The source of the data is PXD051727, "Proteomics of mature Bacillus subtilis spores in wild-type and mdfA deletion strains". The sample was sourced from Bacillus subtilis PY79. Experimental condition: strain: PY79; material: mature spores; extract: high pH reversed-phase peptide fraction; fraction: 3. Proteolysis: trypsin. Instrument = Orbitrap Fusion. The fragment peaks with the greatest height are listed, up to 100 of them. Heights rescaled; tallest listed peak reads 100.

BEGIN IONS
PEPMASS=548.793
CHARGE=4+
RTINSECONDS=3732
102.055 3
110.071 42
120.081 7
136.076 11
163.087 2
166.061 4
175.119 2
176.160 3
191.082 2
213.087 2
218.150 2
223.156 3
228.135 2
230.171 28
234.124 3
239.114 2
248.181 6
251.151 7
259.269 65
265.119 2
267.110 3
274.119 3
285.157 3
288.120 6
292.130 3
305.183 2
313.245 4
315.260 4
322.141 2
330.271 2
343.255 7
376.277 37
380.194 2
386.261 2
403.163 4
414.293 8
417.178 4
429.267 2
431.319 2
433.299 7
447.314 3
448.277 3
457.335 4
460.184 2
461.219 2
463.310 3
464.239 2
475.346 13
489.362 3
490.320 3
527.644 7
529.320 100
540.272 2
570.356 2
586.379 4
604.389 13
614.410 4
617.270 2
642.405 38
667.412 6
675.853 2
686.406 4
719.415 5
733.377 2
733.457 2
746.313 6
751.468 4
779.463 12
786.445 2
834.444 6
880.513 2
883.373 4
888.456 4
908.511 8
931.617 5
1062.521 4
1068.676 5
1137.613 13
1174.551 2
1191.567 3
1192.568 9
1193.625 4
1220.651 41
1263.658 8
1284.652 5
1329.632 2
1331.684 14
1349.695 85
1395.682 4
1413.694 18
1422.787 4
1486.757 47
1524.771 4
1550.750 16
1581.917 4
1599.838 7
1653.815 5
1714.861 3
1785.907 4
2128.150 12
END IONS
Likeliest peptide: [TMT6plex]-LADLHEM[Oxidation]FRDDEVK[TMT6plex] (0.99)
Modifications: a TMT 6/10/11-plex tag on the N-terminus, oxidation on M7 and a TMT 6/10/11-plex tag on K14 | Theoretical neutral mass: 2191.1349 Da | Share of listed intensity explained: 66% | Protein: Probable murein peptide carboxypeptidase (ykfA, O34851) | Measured neutral mass: 2191.143 Da | Stretches of unproven order: F8-R9
Peak annotations:
- E immonium, 102.055
- H immonium, 110.071
- F immonium, 120.081
- tag ion, 230.171
- a1, 315.260
- b1, 343.255
- y1, 376.277
- int LHE, 380.194
- b2, 414.293
- y2-H2O, 457.335
- y2, 475.346
- b3, 529.320
- y3-H2O, 586.379
- y3, 604.389
- a4, 614.410
- b4, 642.405
- y4, 719.415
- a5, 751.468
- b5, 779.463
- y5, 834.444
- a6, 880.513
- b6, 908.511
- y7, 1137.613
- y8-CH4SO, 1220.651
- y8, 1284.652
- y9-CH4SO, 1349.695
- y9-H2O, 1395.682
- y9, 1413.694
- y10-CH4SO, 1486.757
- b11-CH4SO, 1524.771
- y10, 1550.750
- y11-CH4SO, 1599.838
- b12-CH4SO, 1653.815
- y12-CH4SO, 1714.861
- y13-CH4SO, 1785.907